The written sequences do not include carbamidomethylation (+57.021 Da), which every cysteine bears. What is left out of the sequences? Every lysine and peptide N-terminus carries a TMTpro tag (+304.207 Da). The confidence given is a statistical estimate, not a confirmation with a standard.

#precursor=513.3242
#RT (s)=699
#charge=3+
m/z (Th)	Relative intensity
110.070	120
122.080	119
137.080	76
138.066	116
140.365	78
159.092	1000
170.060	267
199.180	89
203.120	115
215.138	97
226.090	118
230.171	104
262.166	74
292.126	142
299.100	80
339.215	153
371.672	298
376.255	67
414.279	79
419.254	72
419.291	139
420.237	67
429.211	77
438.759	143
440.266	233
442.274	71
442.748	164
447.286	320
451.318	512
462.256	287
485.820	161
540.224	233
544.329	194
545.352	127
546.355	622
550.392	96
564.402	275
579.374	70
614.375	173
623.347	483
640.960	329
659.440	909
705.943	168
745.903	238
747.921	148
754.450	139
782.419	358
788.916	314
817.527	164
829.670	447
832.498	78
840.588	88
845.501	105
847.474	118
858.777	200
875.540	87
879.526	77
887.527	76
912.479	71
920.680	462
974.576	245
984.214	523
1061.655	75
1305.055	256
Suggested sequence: AAVLWELK (confident, 98%)
Modifications: only the fixed ones
Theoretical neutral mass: 1536.9525 Da
Share of listed intensity explained: 32%
Neutral mass: 1536.951 Da
Fragment assignments: 159.092 W immonium, 659.440 b4, 546.355 b3, 451.318 y1, 447.286 b2, 564.402 y2, 440.266 y4 2+, 419.291 a2, 429.211 int(LWE), 879.526 y4, 376.255 b1

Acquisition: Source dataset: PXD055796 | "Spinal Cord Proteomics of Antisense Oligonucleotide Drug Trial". Species: Homo sapiens. The sample: run type: fraction series; material: spinal cord tissue; extract: high-pH reversed-phase peptide fraction; fraction: 24. The proteins underwent trypsin digestion. Spectra from Orbitrap Astral, fragmentation method HCD.